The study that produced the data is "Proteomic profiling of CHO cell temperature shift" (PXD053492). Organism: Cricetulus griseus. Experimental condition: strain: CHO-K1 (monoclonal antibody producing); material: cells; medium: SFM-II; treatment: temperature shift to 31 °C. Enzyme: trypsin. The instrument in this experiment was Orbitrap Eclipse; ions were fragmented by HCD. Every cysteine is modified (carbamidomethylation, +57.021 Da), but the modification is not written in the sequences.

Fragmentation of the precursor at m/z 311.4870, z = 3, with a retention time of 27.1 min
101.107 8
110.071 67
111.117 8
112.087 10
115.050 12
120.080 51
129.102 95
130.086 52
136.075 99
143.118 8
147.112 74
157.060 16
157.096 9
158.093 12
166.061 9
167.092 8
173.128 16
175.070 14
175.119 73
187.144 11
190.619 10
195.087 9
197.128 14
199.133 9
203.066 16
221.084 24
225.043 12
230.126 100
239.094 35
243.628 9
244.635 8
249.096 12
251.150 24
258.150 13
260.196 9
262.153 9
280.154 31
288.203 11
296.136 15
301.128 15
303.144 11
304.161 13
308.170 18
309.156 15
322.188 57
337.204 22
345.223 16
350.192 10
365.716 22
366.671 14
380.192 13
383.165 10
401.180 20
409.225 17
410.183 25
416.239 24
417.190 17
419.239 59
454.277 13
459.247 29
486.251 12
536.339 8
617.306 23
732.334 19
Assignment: TVHADFSR
Probability correct: 0.55
Runners-up: something else (0.45)
Observed mass: 931.439 Da
Ion assignments:
175.119: y1
110.071: imm(H)
120.080: imm(F)
732.334: y6
409.225: b4
173.128: a2
366.671: y6^2
158.093: y1-NH3
112.087: imm(R-NH3)
262.153: y2